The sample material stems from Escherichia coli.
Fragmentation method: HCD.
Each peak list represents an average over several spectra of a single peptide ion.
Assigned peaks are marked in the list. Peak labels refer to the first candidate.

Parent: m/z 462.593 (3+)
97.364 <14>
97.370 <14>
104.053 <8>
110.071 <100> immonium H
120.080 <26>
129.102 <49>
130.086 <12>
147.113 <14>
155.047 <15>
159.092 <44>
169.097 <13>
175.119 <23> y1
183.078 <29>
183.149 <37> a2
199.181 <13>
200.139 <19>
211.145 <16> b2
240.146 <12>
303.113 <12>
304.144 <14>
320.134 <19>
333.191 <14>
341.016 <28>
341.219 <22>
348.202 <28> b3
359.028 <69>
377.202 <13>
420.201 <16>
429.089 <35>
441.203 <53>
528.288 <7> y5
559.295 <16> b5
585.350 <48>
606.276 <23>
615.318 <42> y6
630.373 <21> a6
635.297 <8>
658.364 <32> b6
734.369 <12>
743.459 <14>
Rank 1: PLHPNVISNPAAR (prob. 0.99)
Mods: none; Formula: C61H100N20O17; Backbone bonds with an ion: 7 of 12; Residues the ladder does not order: P1-L2, P4-N5, N9-A12